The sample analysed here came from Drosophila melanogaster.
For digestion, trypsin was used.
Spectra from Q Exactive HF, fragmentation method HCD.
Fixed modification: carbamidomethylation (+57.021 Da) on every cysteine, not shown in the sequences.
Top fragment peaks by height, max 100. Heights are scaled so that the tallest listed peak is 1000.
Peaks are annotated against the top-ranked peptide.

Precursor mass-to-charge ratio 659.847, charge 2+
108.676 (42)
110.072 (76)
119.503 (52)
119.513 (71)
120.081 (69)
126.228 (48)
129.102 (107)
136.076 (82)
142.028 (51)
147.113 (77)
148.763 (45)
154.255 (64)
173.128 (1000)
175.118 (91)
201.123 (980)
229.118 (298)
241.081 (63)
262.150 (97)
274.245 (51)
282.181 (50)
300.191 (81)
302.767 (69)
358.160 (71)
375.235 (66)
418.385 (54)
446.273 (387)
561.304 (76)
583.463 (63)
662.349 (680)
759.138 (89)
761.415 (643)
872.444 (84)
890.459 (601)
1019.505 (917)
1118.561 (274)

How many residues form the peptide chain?
The peptide has 12 residues.

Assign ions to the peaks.
175.118	y1 +R
262.150	y2 +S
375.235	y3 +L
446.273	y4 +A
561.304	y5 +D
662.349	y6 +T
761.415	y7 +V
890.459	y8 +E
1019.505	y9 +E
1118.561	y10 +V
201.123	b2 +SL
300.191	b3 +V
872.444	y8-H2O
282.181	b3-H2O
173.128	a2
229.118	internal VE
358.160	internal VEE

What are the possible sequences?
SLVEEVTDALSR 0.99

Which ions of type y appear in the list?
y1, y2, y3, y4, y5, y6, y7, y8, y9 and y10.